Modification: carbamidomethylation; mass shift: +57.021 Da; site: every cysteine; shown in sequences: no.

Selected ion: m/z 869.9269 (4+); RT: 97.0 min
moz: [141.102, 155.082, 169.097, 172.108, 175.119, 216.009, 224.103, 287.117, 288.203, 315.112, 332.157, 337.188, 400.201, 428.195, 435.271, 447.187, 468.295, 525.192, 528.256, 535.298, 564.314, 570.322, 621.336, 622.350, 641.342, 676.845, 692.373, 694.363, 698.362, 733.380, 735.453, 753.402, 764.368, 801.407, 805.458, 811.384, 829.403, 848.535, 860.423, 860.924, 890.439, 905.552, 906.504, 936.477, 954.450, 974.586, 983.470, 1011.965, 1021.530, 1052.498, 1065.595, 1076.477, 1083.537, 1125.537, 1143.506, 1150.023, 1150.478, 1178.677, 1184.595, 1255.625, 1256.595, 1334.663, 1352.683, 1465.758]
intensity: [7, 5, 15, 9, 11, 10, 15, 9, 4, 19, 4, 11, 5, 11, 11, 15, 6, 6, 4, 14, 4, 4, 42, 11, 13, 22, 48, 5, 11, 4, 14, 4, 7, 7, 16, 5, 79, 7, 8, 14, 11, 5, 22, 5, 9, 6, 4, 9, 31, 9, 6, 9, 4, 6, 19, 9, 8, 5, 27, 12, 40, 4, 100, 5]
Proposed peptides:
1. TRPLPGLLGCLFEDGLCRPAETCVNDGVFGR 0.90
Modifications: only the fixed ones
Elemental formula: C149H238N44O46S3
Calculated monoisotopic mass: 3475.6799 Da
Precursor error: -0.4 ppm
Bond coverage: 12 of 30
Protein: Protein tyrosine phosphatase receptor type N2 (PTPRN2, F1MDF8)
Protein's organism: Bos taurus
Stretches of unproven order: T1-L4, P5-L7, G15-V24, N25-D26, G27-G30
Marked peaks: y1 (175.119), b4 (468.295), y5 (535.298), b7 (735.453), y7 (764.368), b8 (848.535), b9 (905.552), y17 2+ (954.450), y18 2+ (1011.965), b10 (1065.595), y19 2+ (1076.477), y20 2+ (1150.023), b11 (1178.677)

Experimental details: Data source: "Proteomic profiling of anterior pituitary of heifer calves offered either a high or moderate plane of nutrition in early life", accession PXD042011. This one is from Bos taurus. Sample conditions: material: anterior pituitary; time: 21 weeks of age. enzyme=trypsin. Fragmentation was carried out by HCD, with Q Exactive HF as the instrument.